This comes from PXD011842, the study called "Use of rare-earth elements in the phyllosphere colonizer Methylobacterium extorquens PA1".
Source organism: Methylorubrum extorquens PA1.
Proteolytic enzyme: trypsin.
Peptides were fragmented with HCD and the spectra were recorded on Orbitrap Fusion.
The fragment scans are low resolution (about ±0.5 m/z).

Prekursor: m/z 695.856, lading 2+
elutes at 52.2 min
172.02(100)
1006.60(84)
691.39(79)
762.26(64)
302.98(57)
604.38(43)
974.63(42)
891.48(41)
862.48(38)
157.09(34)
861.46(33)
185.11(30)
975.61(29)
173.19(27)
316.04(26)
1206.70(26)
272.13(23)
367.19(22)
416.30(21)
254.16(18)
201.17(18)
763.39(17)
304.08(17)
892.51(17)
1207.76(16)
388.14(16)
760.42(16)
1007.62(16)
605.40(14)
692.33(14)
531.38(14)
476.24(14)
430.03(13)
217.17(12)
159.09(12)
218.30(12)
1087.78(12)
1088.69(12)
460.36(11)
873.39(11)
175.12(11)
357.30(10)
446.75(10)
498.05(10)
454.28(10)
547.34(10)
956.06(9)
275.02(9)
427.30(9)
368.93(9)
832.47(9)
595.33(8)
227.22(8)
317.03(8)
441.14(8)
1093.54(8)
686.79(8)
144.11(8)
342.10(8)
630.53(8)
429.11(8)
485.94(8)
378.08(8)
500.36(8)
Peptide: IASLDEASGAVAMR
How sure: 0.99
Close rivals: none found
Mods: none | Formula: C57H99N17O21S | Explained intensity: 48% | Backbone bonds with an ion: 10 of 13 | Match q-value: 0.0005 | Measured neutral mass: 1389.697 Da
Peaks accounted for: 175.12 (y1), 476.24 (y4), 547.34 (y5), 604.38 (y6), 691.39 (y7), 762.26 (y8), 891.48 (y9), 1006.60 (y10), 1206.70 (y12), 185.11 (b2), 272.13 (b3), 500.36 (b5), 873.39 (y9-H2O), 630.53 (y13-H2O²⁺), 254.16 (b3-H2O), 367.19 (b4-H2O), 157.09 (a2), 357.30 (a4), 686.79 (p-H2O²⁺), 605.40 (y6 M+1), 692.33 (y7 M+1), 763.39 (y8 M+1), 892.51 (y9 M+1), 1007.62 (y10 M+1), 1207.76 (y12 M+1)